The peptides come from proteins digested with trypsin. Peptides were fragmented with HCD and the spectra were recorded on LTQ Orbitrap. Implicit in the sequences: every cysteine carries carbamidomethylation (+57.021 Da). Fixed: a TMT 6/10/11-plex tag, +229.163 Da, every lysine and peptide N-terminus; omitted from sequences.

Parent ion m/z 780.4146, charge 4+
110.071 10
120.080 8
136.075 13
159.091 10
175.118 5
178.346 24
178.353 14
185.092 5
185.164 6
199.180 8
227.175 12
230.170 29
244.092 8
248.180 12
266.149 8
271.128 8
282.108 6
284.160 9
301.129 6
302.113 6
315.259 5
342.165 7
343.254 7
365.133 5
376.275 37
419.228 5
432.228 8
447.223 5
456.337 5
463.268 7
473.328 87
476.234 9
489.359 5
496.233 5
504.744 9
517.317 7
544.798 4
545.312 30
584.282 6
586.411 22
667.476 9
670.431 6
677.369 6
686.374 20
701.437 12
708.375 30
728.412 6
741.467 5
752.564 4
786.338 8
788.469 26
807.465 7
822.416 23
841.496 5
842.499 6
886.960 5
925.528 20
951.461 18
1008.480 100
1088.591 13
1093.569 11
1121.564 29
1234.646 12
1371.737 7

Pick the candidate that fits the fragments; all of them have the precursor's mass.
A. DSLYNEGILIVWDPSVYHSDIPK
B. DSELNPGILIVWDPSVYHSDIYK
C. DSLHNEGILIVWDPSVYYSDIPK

A. b and y ions matched to peaks: 19 for A, 2 for B and 7 for C.

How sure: 0.99
Fragment assignments: 110.071 Imm-H | 136.075 Imm-Y | 159.091 Imm-W | 185.092 int(PS) | 199.180 int(IL-CO) | 227.175 int(IL) | 230.170 tag ion | 244.092 int(NE) | 266.149 int(PSV-H2O) | 284.160 int(PSV) | 301.129 int(YH) | 302.113 int(WD) | 376.275 y1 | 432.228 b2 | 447.223 int(PSVY) | 463.268 y6^2 | 473.328 y2 | 517.317 a3 | 544.798 y7^2 | 545.312 b3 | 584.282 int(PSVYH) | 586.411 y3 | 677.369 y10-H2O^2 | 686.374 y10^2 | 701.437 y4 | 708.375 b4 | 788.469 y5 | 822.416 b5 | 925.528 y6 | 951.461 b6 | 1008.480 b7 | 1088.591 y7 | 1093.569 a8 | 1121.564 b8 | 1234.646 b9 | 1371.737 y10